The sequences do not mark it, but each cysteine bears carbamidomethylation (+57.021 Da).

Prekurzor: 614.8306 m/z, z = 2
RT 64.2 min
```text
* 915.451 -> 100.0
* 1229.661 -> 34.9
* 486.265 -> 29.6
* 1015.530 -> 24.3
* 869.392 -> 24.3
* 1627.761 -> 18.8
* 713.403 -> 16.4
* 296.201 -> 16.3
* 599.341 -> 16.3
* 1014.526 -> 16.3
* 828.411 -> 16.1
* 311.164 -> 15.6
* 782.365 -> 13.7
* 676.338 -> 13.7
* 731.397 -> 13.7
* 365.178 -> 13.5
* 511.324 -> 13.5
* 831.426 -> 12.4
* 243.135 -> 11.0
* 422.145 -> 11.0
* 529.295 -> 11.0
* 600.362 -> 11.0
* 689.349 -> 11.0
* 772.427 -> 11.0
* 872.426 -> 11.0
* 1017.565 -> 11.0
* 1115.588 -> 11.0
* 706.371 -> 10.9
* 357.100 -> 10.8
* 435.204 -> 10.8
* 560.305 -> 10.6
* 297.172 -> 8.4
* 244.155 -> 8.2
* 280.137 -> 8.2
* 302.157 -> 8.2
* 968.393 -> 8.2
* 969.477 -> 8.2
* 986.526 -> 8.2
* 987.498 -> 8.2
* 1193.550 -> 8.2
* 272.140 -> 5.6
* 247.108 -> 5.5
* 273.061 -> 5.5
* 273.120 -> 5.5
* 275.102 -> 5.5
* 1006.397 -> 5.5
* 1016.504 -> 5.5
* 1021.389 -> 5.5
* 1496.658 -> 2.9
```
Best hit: ITVSDNLPVDR
Certainty: 99%
Mods: none | Mass error: +0.6 ppm | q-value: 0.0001
Assignments:
```text
* 915.451 -> 100.0 = y8
* 1229.661 -> 34.9 = unknown
* 486.265 -> 29.6 = y4
* 1015.530 -> 24.3 = unknown
* 869.392 -> 24.3 = unknown
* 1627.761 -> 18.8 = unknown
* 713.403 -> 16.4 = y6
* 296.201 -> 16.3 = b3-H2O
* 599.341 -> 16.3 = y5
* 1014.526 -> 16.3 = y9
* 828.411 -> 16.1 = y7
* 311.164 -> 15.6 = unknown
* 782.365 -> 13.7 = unknown
* 676.338 -> 13.7 = unknown
* 731.397 -> 13.7 = unknown
* 365.178 -> 13.5 = unknown
* 511.324 -> 13.5 = unknown
* 831.426 -> 12.4 = unknown
* 243.135 -> 11.0 = unknown
* 422.145 -> 11.0 = unknown
* 529.295 -> 11.0 = unknown
* 600.362 -> 11.0 = unknown
* 689.349 -> 11.0 = unknown
* 772.427 -> 11.0 = unknown
* 872.426 -> 11.0 = unknown
* 1017.565 -> 11.0 = unknown
* 1115.588 -> 11.0 = y10
* 706.371 -> 10.9 = unknown
* 357.100 -> 10.8 = unknown
* 435.204 -> 10.8 = unknown
* 560.305 -> 10.6 = unknown
* 297.172 -> 8.4 = unknown
* 244.155 -> 8.2 = unknown
* 280.137 -> 8.2 = unknown
* 302.157 -> 8.2 = unknown
* 968.393 -> 8.2 = unknown
* 969.477 -> 8.2 = unknown
* 986.526 -> 8.2 = unknown
* 987.498 -> 8.2 = unknown
* 1193.550 -> 8.2 = unknown
* 272.140 -> 5.6 = y2-H2O
* 247.108 -> 5.5 = unknown
* 273.061 -> 5.5 = unknown
* 273.120 -> 5.5 = y2-NH3
* 275.102 -> 5.5 = unknown
* 1006.397 -> 5.5 = unknown
* 1016.504 -> 5.5 = unknown
* 1021.389 -> 5.5 = unknown
* 1496.658 -> 2.9 = unknown
```

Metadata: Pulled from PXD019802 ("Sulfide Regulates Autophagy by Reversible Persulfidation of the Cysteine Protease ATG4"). The specimen is from Arabidopsis thaliana. Experimental condition: genotype: wild type; material: leaf; treatment: abscisic acid; time: 3 h; medium: soil; extract: persulfidated proteins (tag-switch, streptavidin enrichment). enzyme=trypsin. Mass spectrometer: TripleTOF 5600.